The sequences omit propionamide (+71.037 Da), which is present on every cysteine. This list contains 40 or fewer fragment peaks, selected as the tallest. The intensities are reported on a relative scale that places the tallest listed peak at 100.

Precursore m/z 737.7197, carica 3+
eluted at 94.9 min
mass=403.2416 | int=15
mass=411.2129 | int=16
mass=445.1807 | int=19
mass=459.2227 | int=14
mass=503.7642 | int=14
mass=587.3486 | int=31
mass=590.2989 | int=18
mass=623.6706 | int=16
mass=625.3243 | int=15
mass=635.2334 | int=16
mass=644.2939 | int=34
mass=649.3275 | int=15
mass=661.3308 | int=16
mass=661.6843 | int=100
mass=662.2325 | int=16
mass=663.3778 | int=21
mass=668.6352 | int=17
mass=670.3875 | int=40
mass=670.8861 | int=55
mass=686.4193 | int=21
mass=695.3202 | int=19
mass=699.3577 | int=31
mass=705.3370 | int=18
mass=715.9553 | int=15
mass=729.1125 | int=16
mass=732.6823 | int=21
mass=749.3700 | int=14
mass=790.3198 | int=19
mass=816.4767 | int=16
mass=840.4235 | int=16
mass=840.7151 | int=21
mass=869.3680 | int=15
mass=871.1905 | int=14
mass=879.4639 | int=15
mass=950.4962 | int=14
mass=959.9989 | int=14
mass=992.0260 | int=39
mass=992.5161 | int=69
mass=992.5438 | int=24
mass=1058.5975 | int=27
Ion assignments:
* 587.3486 = y5
* 686.4193 = y6
* 670.3875 = y12^2
* 879.4639 = y15^2
* 992.0260 = y17^2
* 661.6843 = y17^3
* 625.3243 = b11-18^2
* 670.8861 = y12^2 isotope
Candidate: EVPQMCIPGKIEEVVLEAR
Match confidence: probable
Also possible: n/a
Modified residues: only the fixed ones
Formula: C96H163N25O30S2
Error: -3.0 ppm
Explained intensity: 33%
Bond coverage: 5 of 18
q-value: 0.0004
Protein: Glycogen debranching enzyme (AGL, P35573)
Residues: 762-780
Protein's organism: Homo sapiens
Residues the ladder does not order: E1-V2, P3-Q4, M5-I7, P8-E13, V15-R19

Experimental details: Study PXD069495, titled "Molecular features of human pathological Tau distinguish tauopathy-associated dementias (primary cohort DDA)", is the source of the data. Taxon: Homo sapiens. Sample conditions: material: cerebral cortex; clinical group: Alzheimer disease; extract: sarkosyl-insoluble fraction. Cleavage enzyme: trypsin. The instrument in this experiment was timsTOF Pro.